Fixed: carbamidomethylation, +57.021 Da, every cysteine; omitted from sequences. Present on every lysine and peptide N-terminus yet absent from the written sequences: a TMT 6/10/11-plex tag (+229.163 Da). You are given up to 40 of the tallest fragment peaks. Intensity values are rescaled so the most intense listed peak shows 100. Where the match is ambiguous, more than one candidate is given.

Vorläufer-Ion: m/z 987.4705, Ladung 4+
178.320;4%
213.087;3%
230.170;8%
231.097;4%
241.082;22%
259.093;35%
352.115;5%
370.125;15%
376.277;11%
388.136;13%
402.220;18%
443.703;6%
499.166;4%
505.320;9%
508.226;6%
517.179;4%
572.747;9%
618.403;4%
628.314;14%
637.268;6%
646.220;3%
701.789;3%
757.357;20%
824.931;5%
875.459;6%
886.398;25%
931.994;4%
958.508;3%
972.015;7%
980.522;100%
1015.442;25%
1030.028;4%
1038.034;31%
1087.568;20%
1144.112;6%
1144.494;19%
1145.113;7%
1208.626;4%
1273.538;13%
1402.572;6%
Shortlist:
- GDPEEEEEEEEELVDPLTTVREQCEQLEK	99%
Formula: C159[13C]8H266N38[15N]2O67S
Theoretical neutral mass: 3945.8567 Da
Explained intensity: 88%
Specificity: one end was not made by the enzyme
Stretches of unproven order: G1-D2, P3-E4, T19-Q26
Ions assigned:
178.320;4% <?>
213.087;3% <int. DP>
230.170;8% <tag ion>
231.097;4% <int. EE-CO>
241.082;22% <int. EE-H2O>
259.093;35% <int. EE>
352.115;5% <?>
370.125;15% <int. EEE-H2O>
376.277;11% <y1>
388.136;13% <int. EEE>
402.220;18% <b2>
443.703;6% <?>
499.166;4% <?>
505.320;9% <y2>
508.226;6% <?>
517.179;4% <int. EEEE>
572.747;9% <?>
618.403;4% <y3>
628.314;14% <b4>
637.268;6% <?>
646.220;3% <?>
701.789;3% <?>
757.357;20% <b5>
824.931;5% <y11++>
875.459;6% <y12++>
886.398;25% <b6>
931.994;4% <y13++>
958.508;3% <?>
972.015;7% <y14-NH3++>
980.522;100% <y14++>
1015.442;25% <b7>
1030.028;4% <?>
1038.034;31% <y15++>
1087.568;20% <y16++>
1144.112;6% <y17++>
1144.494;19% <b8>
1145.113;7% <?>
1208.626;4% <y18++>
1273.538;13% <b9>
1402.572;6% <b10>

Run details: Derived from Homo sapiens. Conditions of this sample: material: cultured cells. Digestion of the proteins employed trypsin. Spectra were recorded on Orbitrap Fusion Lumos using HCD fragmentation.